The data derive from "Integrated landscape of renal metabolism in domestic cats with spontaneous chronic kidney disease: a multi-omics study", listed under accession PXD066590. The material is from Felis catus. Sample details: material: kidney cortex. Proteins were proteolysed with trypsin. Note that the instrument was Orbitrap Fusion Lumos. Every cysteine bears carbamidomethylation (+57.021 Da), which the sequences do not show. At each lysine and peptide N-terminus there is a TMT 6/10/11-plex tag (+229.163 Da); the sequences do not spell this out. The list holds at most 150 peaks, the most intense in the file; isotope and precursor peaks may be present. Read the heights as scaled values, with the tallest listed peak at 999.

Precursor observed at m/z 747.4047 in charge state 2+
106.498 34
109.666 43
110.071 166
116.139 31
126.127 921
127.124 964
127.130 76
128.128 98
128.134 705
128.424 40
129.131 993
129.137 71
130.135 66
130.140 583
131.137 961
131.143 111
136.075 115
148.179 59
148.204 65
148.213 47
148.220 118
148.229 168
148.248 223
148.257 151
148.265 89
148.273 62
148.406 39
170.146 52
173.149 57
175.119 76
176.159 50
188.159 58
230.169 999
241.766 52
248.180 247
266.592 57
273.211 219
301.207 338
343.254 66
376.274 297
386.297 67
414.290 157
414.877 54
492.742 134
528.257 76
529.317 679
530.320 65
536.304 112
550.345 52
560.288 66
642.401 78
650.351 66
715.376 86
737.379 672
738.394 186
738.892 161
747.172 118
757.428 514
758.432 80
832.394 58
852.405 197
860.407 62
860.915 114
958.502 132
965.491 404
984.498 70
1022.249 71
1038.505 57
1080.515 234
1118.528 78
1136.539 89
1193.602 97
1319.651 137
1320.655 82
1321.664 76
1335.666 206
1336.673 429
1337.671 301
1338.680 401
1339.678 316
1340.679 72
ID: ALDLDSNCK
Certainty: almost certain
Lower-ranked matches: n/a
Mods: only the fixed ones; Molecular formula: C57[13C]8H110N14[15N]2O21S; Monoisotopic mass: 1492.7961 Da; Source protein: Stress-induced-phosphoprotein 1 (STIP1, A0ABI8AM07); Protein positions: 454-462; Species: Felis catus; Measured neutral mass: 1492.795 Da; Residues whose order the peaks leave open: none
Matched peaks:
* 230.169 = intact tag
* 129.131 = tag reporter
* 127.124 = tag reporter
* 131.137 = tag reporter
* 126.127 = tag reporter
* 128.134 = tag reporter
* 529.317 = b3
* 737.379 = y4
* 130.140 = tag reporter
* 757.428 = b5
* 965.491 = y6
* 301.207 = b1
* 376.274 = y1
* 1080.515 = y7
* 273.211 = a1
* 852.405 = y5
* 738.394 = p-H2O^2+
* 738.892 = p-H2O^2+ isotope
* 414.290 = b2
* 958.502 = b7
* 536.304 = y2
* 131.143 = tag reporter
* 128.128 = tag reporter
* 1193.602 = y8
* 758.432 = b5 isotope
* 1118.528 = b8
* 642.401 = b4
* 127.130 = tag reporter
* 129.137 = tag reporter
* 386.297 = a2
* 130.135 = tag reporter
* 650.351 = y3
* 530.320 = b3 isotope